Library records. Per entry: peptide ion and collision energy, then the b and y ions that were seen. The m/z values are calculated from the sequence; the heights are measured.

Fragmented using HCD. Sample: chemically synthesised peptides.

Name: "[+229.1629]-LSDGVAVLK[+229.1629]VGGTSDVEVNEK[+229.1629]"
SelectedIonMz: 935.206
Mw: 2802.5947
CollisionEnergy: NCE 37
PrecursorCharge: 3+
data:
  - {m_z: 343.254, relInt: 47, annotation: "b1+"}
  - {m_z: 376.276, relInt: 100, annotation: "y1+"}
  - {m_z: 430.286, relInt: 20, annotation: "b2+"}
  - {m_z: 505.318, relInt: 27, annotation: "y2+"}
  - {m_z: 545.313, relInt: 93, annotation: "b3+"}
  - {m_z: 602.335, relInt: 27, annotation: "b4+"}
  - {m_z: 619.361, relInt: 47, annotation: "y3+"}
  - {m_z: 671.429, relInt: 73, annotation: "b9++"}
  - {m_z: 701.403, relInt: 33, annotation: "b5+"}
  - {m_z: 718.430, relInt: 33, annotation: "y4+"}
  - {m_z: 720.963, relInt: 33, annotation: "b10++"}
  - {m_z: 749.474, relInt: 13, annotation: "b11++"}
  - {m_z: 772.440, relInt: 47, annotation: "b6+"}
  - {m_z: 828.508, relInt: 20, annotation: "b13++"}
  - {m_z: 847.472, relInt: 20, annotation: "y5+"}
  - {m_z: 871.509, relInt: 47, annotation: "b7+"}
  - {m_z: 872.024, relInt: 13, annotation: "b14++"}
  - {m_z: 910.512, relInt: 27, annotation: "y13++"}
  - {m_z: 946.541, relInt: 40, annotation: "y6+"}
  - {m_z: 967.054, relInt: 13, annotation: "y14++"}
  - {m_z: 984.593, relInt: 27, annotation: "b8+"}
  - {m_z: 1043.593, relInt: 33, annotation: "b17++"}
  - {m_z: 1052.107, relInt: 13, annotation: "y16++"}
  - {m_z: 1061.568, relInt: 7, annotation: "y7+"}
  - {m_z: 1130.152, relInt: 27, annotation: "y18++"}
  - {m_z: 1148.600, relInt: 13, annotation: "y8+"}
  - {m_z: 1150.149, relInt: 13, annotation: "b19++"}
  - {m_z: 1187.665, relInt: 7, annotation: "y19++"}
  - {m_z: 1214.670, relInt: 7, annotation: "b20++"}
  - {m_z: 1231.181, relInt: 13, annotation: "y20++"}
  - {m_z: 1306.669, relInt: 7, annotation: "y10+"}
  - {m_z: 1363.690, relInt: 33, annotation: "y11+"}
  - {m_z: 1462.759, relInt: 13, annotation: "y12+"}

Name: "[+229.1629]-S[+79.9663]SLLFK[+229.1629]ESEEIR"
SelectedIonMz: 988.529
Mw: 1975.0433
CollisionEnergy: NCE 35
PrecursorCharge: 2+
data:
  - {m_z: 175.119, relInt: 66, annotation: "y1+"}
  - {m_z: 288.203, relInt: 100, annotation: "y2+"}
  - {m_z: 397.169, relInt: 12, annotation: "b1+"}
  - {m_z: 417.246, relInt: 28, annotation: "y3+"}
  - {m_z: 546.288, relInt: 8, annotation: "y4+"}
  - {m_z: 597.285, relInt: 6, annotation: "b3+"}
  - {m_z: 633.320, relInt: 38, annotation: "y5+"}
  - {m_z: 633.848, relInt: 7, annotation: "y8++"}
  - {m_z: 690.390, relInt: 11, annotation: "y9++"}
  - {m_z: 746.932, relInt: 6, annotation: "y10++"}
  - {m_z: 762.363, relInt: 14, annotation: "y6+"}
  - {m_z: 790.448, relInt: 33, annotation: "y11++"}
  - {m_z: 1119.621, relInt: 15, annotation: "y7+"}
  - {m_z: 1266.689, relInt: 21, annotation: "y8+"}
  - {m_z: 1379.773, relInt: 17, annotation: "y9+"}
  - {m_z: 1492.857, relInt: 6, annotation: "y10+"}
  - {m_z: 1579.889, relInt: 6, annotation: "y11+"}

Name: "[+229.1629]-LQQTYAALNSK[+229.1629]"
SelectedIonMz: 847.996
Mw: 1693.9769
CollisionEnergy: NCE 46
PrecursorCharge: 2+
data:
  - {m_z: 343.254, relInt: 100, annotation: "b1+"}
  - {m_z: 376.276, relInt: 52, annotation: "y1+"}
  - {m_z: 463.308, relInt: 27, annotation: "y2+"}
  - {m_z: 471.313, relInt: 85, annotation: "b2+"}
  - {m_z: 577.351, relInt: 20, annotation: "y3+"}
  - {m_z: 599.371, relInt: 54, annotation: "b3+"}
  - {m_z: 690.435, relInt: 14, annotation: "y4+"}
  - {m_z: 700.419, relInt: 45, annotation: "b4+"}
  - {m_z: 761.472, relInt: 9, annotation: "y5+"}
  - {m_z: 832.509, relInt: 8, annotation: "y6+"}
  - {m_z: 863.482, relInt: 31, annotation: "b5+"}
  - {m_z: 934.520, relInt: 22, annotation: "b6+"}
  - {m_z: 995.572, relInt: 2, annotation: "y7+"}
  - {m_z: 1005.557, relInt: 8, annotation: "b7+"}
  - {m_z: 1118.641, relInt: 1, annotation: "b8+"}

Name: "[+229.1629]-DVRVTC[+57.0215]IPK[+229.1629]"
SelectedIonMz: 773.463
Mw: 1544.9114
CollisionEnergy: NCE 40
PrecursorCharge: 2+
data:
  - {m_z: 345.197, relInt: 15, annotation: "b1+"}
  - {m_z: 376.276, relInt: 16, annotation: "y1+"}
  - {m_z: 444.266, relInt: 4, annotation: "b2+"}
  - {m_z: 473.328, relInt: 62, annotation: "y2+"}
  - {m_z: 480.760, relInt: 1, annotation: "b6++"}
  - {m_z: 551.834, relInt: 4, annotation: "y7++"}
  - {m_z: 586.413, relInt: 5, annotation: "y3+"}
  - {m_z: 600.367, relInt: 6, annotation: "b3+"}
  - {m_z: 601.368, relInt: 100, annotation: "y8++"}
  - {m_z: 699.435, relInt: 2, annotation: "b4+"}
  - {m_z: 746.443, relInt: 5, annotation: "y4+"}
  - {m_z: 800.483, relInt: 1, annotation: "b5+"}
  - {m_z: 847.491, relInt: 8, annotation: "y5+"}
  - {m_z: 946.559, relInt: 6, annotation: "y6+"}
  - {m_z: 960.513, relInt: 3, annotation: "b6+"}
  - {m_z: 1073.598, relInt: 3, annotation: "b7+"}
  - {m_z: 1201.729, relInt: 7, annotation: "y8+"}

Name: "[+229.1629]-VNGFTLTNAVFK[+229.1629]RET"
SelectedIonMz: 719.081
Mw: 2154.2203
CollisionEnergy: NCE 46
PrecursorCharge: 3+
data:
  - {m_z: 120.066, relInt: 7, annotation: "y1+"}
  - {m_z: 329.239, relInt: 90, annotation: "b1+"}
  - {m_z: 405.209, relInt: 15, annotation: "y3+"}
  - {m_z: 443.282, relInt: 59, annotation: "b2+"}
  - {m_z: 500.303, relInt: 100, annotation: "b3+"}
  - {m_z: 597.346, relInt: 6, annotation: "y8++"}
  - {m_z: 647.371, relInt: 85, annotation: "b4+"}
  - {m_z: 704.411, relInt: 21, annotation: "y10++"}
  - {m_z: 748.419, relInt: 88, annotation: "b5+"}
  - {m_z: 762.467, relInt: 7, annotation: "y4+"}
  - {m_z: 861.503, relInt: 19, annotation: "b6+"}
  - {m_z: 909.536, relInt: 13, annotation: "y5+"}
  - {m_z: 962.551, relInt: 12, annotation: "b7+"}
  - {m_z: 1008.604, relInt: 6, annotation: "y6+"}
  - {m_z: 1076.594, relInt: 11, annotation: "b8+"}
  - {m_z: 1079.641, relInt: 10, annotation: "y7+"}
  - {m_z: 1147.631, relInt: 8, annotation: "b9+"}
  - {m_z: 1193.684, relInt: 22, annotation: "y8+"}
  - {m_z: 1294.732, relInt: 11, annotation: "y9+"}
  - {m_z: 1407.816, relInt: 10, annotation: "y10+"}

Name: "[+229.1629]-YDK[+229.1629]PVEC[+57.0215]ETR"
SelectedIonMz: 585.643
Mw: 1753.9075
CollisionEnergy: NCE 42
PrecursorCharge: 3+
data:
  - {m_z: 175.119, relInt: 72, annotation: "y1+"}
  - {m_z: 276.167, relInt: 100, annotation: "y2+"}
  - {m_z: 393.234, relInt: 17, annotation: "b1+"}
  - {m_z: 433.263, relInt: 34, annotation: "b3++"}
  - {m_z: 481.789, relInt: 6, annotation: "b4++"}
  - {m_z: 508.260, relInt: 73, annotation: "b2+"}
  - {m_z: 531.323, relInt: 25, annotation: "b5++"}
  - {m_z: 565.240, relInt: 20, annotation: "y4+"}
  - {m_z: 595.845, relInt: 25, annotation: "b6++"}
  - {m_z: 624.334, relInt: 26, annotation: "y8++"}
  - {m_z: 675.860, relInt: 7, annotation: "b7++"}
  - {m_z: 681.848, relInt: 3, annotation: "y9++"}
  - {m_z: 694.282, relInt: 7, annotation: "y5+"}
  - {m_z: 740.381, relInt: 5, annotation: "b8++"}
  - {m_z: 790.905, relInt: 7, annotation: "b9++"}
  - {m_z: 793.351, relInt: 7, annotation: "y6+"}
  - {m_z: 890.404, relInt: 21, annotation: "y7+"}

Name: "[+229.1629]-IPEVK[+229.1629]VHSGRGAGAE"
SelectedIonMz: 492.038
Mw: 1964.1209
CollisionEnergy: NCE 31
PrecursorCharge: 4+
data:
  - {m_z: 148.060, relInt: 30, annotation: "y1+"}
  - {m_z: 343.254, relInt: 20, annotation: "b1+"}
  - {m_z: 421.199, relInt: 30, annotation: "y9++"}
  - {m_z: 421.273, relInt: 20, annotation: "b7+++"}
  - {m_z: 466.267, relInt: 20, annotation: "y12+++"}
  - {m_z: 513.342, relInt: 100, annotation: "b5++"}
  - {m_z: 541.632, relInt: 10, annotation: "y14+++"}
  - {m_z: 562.876, relInt: 90, annotation: "b6++"}
  - {m_z: 569.350, relInt: 40, annotation: "b3+"}
  - {m_z: 583.018, relInt: 30, annotation: "b13+++"}
  - {m_z: 606.697, relInt: 70, annotation: "b14+++"}
  - {m_z: 649.362, relInt: 10, annotation: "y11++"}
  - {m_z: 704.332, relInt: 70, annotation: "y8+"}
  - {m_z: 841.391, relInt: 20, annotation: "y9+"}

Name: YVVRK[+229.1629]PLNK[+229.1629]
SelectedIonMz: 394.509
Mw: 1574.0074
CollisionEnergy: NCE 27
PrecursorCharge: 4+
data:
  - {m_z: 259.658, relInt: 2, annotation: "b4++"}
  - {m_z: 263.139, relInt: 2, annotation: "b2+"}
  - {m_z: 292.527, relInt: 2, annotation: "b5+++"}
  - {m_z: 324.878, relInt: 2, annotation: "b6+++"}
  - {m_z: 350.731, relInt: 1, annotation: "y4++"}
  - {m_z: 353.243, relInt: 2, annotation: "y5+++"}
  - {m_z: 376.276, relInt: 9, annotation: "y1+"}
  - {m_z: 405.276, relInt: 3, annotation: "y6+++"}
  - {m_z: 438.299, relInt: 100, annotation: "y7+++"}
  - {m_z: 471.322, relInt: 77, annotation: "y8+++"}
  - {m_z: 490.319, relInt: 10, annotation: "y2+"}
  - {m_z: 529.360, relInt: 3, annotation: "y5++"}
  - {m_z: 543.355, relInt: 5, annotation: "b7++"}
  - {m_z: 700.456, relInt: 2, annotation: "y4+"}

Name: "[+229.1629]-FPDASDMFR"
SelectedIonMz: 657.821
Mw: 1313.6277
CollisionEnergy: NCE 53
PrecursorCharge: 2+
data:
  - {m_z: 175.119, relInt: 100, annotation: "y1+"}
  - {m_z: 322.187, relInt: 14, annotation: "y2+"}
  - {m_z: 377.239, relInt: 56, annotation: "b1+"}
  - {m_z: 453.228, relInt: 45, annotation: "y3+"}
  - {m_z: 474.291, relInt: 2, annotation: "b2+"}
  - {m_z: 568.255, relInt: 2, annotation: "y4+"}
  - {m_z: 589.318, relInt: 37, annotation: "b3+"}
  - {m_z: 655.287, relInt: 1, annotation: "y5+"}
  - {m_z: 660.355, relInt: 6, annotation: "b4+"}
  - {m_z: 726.324, relInt: 12, annotation: "y6+"}
  - {m_z: 747.387, relInt: 2, annotation: "b5+"}
  - {m_z: 841.351, relInt: 1, annotation: "y7+"}
  - {m_z: 862.414, relInt: 7, annotation: "b6+"}
  - {m_z: 938.404, relInt: 2, annotation: "y8+"}

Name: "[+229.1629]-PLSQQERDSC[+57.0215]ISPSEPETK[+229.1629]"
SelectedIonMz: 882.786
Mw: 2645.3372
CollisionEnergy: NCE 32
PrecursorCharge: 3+
data:
  - {m_z: 352.213, relInt: 11, annotation: "y4++"}
  - {m_z: 376.276, relInt: 21, annotation: "y1+"}
  - {m_z: 440.307, relInt: 16, annotation: "b2+"}
  - {m_z: 477.323, relInt: 30, annotation: "y2+"}
  - {m_z: 508.777, relInt: 22, annotation: "y7++"}
  - {m_z: 527.339, relInt: 9, annotation: "b3+"}
  - {m_z: 534.804, relInt: 8, annotation: "b7++"}
  - {m_z: 552.293, relInt: 8, annotation: "y8++"}
  - {m_z: 592.317, relInt: 35, annotation: "b8++"}
  - {m_z: 606.366, relInt: 7, annotation: "y3+"}
  - {m_z: 635.833, relInt: 5, annotation: "b9++"}
  - {m_z: 655.398, relInt: 7, annotation: "b4+"}
  - {m_z: 703.419, relInt: 100, annotation: "y4+"}
  - {m_z: 715.848, relInt: 18, annotation: "b10++"}
  - {m_z: 772.390, relInt: 20, annotation: "b11++"}
  - {m_z: 783.456, relInt: 6, annotation: "b5+"}
  - {m_z: 815.906, relInt: 42, annotation: "b12++"}
  - {m_z: 832.461, relInt: 8, annotation: "y5+"}
  - {m_z: 864.433, relInt: 4, annotation: "b13++"}
  - {m_z: 867.930, relInt: 15, annotation: "y13++"}
  - {m_z: 912.499, relInt: 9, annotation: "b6+"}
  - {m_z: 919.493, relInt: 8, annotation: "y6+"}
  - {m_z: 932.451, relInt: 4, annotation: "y14++"}
  - {m_z: 972.470, relInt: 44, annotation: "b15++"}
  - {m_z: 1016.546, relInt: 33, annotation: "y7+"}
  - {m_z: 1085.518, relInt: 8, annotation: "b17++"}
  - {m_z: 1103.578, relInt: 15, annotation: "y8+"}
  - {m_z: 1104.026, relInt: 8, annotation: "y17++"}
  - {m_z: 1630.806, relInt: 3, annotation: "b12+"}

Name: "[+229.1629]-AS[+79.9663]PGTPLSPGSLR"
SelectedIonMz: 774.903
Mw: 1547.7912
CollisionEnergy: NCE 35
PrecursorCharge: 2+
data:
  - {m_z: 175.119, relInt: 68, annotation: "y1+"}
  - {m_z: 288.203, relInt: 6, annotation: "y2+"}
  - {m_z: 301.207, relInt: 58, annotation: "b1+"}
  - {m_z: 432.257, relInt: 3, annotation: "y4+"}
  - {m_z: 468.206, relInt: 28, annotation: "b2+"}
  - {m_z: 529.309, relInt: 34, annotation: "y5+"}
  - {m_z: 616.341, relInt: 17, annotation: "y6+"}
  - {m_z: 622.280, relInt: 5, annotation: "b4+"}
  - {m_z: 729.425, relInt: 5, annotation: "y7+"}
  - {m_z: 826.478, relInt: 49, annotation: "y8+"}
  - {m_z: 927.526, relInt: 6, annotation: "y9+"}
  - {m_z: 984.547, relInt: 7, annotation: "y10+"}
  - {m_z: 1081.600, relInt: 100, annotation: "y11+"}

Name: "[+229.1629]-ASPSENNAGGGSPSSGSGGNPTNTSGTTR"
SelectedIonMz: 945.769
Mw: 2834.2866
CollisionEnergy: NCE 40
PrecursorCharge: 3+
data:
  - {m_z: 175.119, relInt: 16, annotation: "y1+"}
  - {m_z: 276.167, relInt: 8, annotation: "y2+"}
  - {m_z: 301.207, relInt: 34, annotation: "b1+"}
  - {m_z: 388.239, relInt: 62, annotation: "b2+"}
  - {m_z: 434.236, relInt: 11, annotation: "y4+"}
  - {m_z: 467.733, relInt: 9, annotation: "y9++"}
  - {m_z: 521.268, relInt: 31, annotation: "y5+"}
  - {m_z: 572.324, relInt: 29, annotation: "b4+"}
  - {m_z: 622.315, relInt: 24, annotation: "y6+"}
  - {m_z: 701.367, relInt: 47, annotation: "b5+"}
  - {m_z: 736.358, relInt: 22, annotation: "y7+"}
  - {m_z: 815.410, relInt: 52, annotation: "b6+"}
  - {m_z: 837.406, relInt: 19, annotation: "y8+"}
  - {m_z: 929.453, relInt: 35, annotation: "b7+"}
  - {m_z: 934.459, relInt: 100, annotation: "y9+"}
  - {m_z: 1000.490, relInt: 27, annotation: "b8+"}
  - {m_z: 1057.511, relInt: 18, annotation: "b9+"}
  - {m_z: 1114.533, relInt: 14, annotation: "b10+"}
  - {m_z: 1162.545, relInt: 18, annotation: "y12+"}
  - {m_z: 1171.554, relInt: 22, annotation: "b11+"}
  - {m_z: 1249.577, relInt: 13, annotation: "y13+"}
  - {m_z: 1258.586, relInt: 20, annotation: "b12+"}
  - {m_z: 1306.598, relInt: 24, annotation: "y14+"}
  - {m_z: 1393.630, relInt: 15, annotation: "y15+"}
  - {m_z: 1480.662, relInt: 10, annotation: "y16+"}
  - {m_z: 1577.715, relInt: 31, annotation: "y17+"}

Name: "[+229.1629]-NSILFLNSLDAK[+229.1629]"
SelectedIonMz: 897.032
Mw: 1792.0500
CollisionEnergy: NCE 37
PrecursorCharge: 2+
data:
  - {m_z: 344.213, relInt: 26, annotation: "b1+"}
  - {m_z: 376.276, relInt: 29, annotation: "y1+"}
  - {m_z: 431.245, relInt: 58, annotation: "b2+"}
  - {m_z: 447.313, relInt: 100, annotation: "y2+"}
  - {m_z: 544.329, relInt: 62, annotation: "b3+"}
  - {m_z: 562.340, relInt: 21, annotation: "y3+"}
  - {m_z: 657.413, relInt: 61, annotation: "b4+"}
  - {m_z: 675.424, relInt: 9, annotation: "y4+"}
  - {m_z: 762.456, relInt: 16, annotation: "y5+"}
  - {m_z: 804.482, relInt: 40, annotation: "b5+"}
  - {m_z: 876.499, relInt: 23, annotation: "y6+"}
  - {m_z: 917.566, relInt: 16, annotation: "b6+"}
  - {m_z: 989.583, relInt: 17, annotation: "y7+"}
  - {m_z: 1031.609, relInt: 9, annotation: "b7+"}
  - {m_z: 1118.641, relInt: 6, annotation: "b8+"}
  - {m_z: 1136.651, relInt: 17, annotation: "y8+"}
  - {m_z: 1231.725, relInt: 3, annotation: "b9+"}
  - {m_z: 1249.735, relInt: 13, annotation: "y9+"}
  - {m_z: 1346.752, relInt: 11, annotation: "b10+"}
  - {m_z: 1362.819, relInt: 2, annotation: "y10+"}
  - {m_z: 1417.789, relInt: 2, annotation: "b11+"}
  - {m_z: 1449.851, relInt: 3, annotation: "y11+"}